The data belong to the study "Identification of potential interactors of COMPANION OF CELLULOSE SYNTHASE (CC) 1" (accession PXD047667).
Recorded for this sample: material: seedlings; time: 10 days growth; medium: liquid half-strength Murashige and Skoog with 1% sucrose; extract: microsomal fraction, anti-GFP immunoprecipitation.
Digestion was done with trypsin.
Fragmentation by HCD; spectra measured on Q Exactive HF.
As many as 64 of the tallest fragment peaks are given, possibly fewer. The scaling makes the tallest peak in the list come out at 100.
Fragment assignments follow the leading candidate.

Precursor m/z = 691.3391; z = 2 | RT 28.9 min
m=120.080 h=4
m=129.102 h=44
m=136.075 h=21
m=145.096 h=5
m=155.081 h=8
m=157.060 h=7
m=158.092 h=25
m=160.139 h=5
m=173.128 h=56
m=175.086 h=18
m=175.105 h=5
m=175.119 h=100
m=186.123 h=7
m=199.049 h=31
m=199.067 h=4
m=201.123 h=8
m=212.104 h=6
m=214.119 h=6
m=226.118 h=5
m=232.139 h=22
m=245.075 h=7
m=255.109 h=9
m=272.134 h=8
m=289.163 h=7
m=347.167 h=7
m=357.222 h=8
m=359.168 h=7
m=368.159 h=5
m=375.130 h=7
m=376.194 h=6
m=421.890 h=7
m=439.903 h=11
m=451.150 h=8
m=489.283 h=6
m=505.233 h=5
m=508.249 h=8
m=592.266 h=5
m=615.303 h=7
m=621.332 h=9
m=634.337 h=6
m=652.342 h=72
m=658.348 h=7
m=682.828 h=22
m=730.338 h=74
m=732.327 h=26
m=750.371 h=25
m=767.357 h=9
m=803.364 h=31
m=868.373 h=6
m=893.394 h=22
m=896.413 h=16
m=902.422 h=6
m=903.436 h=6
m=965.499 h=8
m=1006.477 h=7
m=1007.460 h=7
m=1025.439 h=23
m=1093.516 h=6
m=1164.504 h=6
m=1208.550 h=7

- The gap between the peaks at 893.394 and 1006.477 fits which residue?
  A residue mass of 113.084, that of leucine or isoleucine (L/I), matches the observed gap of 113.083.

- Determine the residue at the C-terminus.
  Arginine, written R.

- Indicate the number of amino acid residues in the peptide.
  It has 11 residues.

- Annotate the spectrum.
  136.075 immonium Y, 158.092 y1-NH3, 173.128 a2, 175.119 y1, 201.123 b2, 245.075 internal ED, 272.134 y2-NH3, 289.163 y2, 357.222 b3, 359.168 y3-NH3, 376.194 y3, 489.283 y4, 615.303 b5, 634.337 y5-H2O, 652.342 y5, 682.828 precursor-NH3^2, 730.338 b6, 767.357 y6, 893.394 b7, 896.413 y7, 1006.477 b8, 1025.439 y8, 1093.516 b9

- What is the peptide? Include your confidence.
  SLREEDYLSNR (confident)

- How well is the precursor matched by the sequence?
  m/z calculated: 691.3390. Resulting error: +0.2 ppm.

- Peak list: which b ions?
  b2, b3, b5, b6, b7, b8 and b9.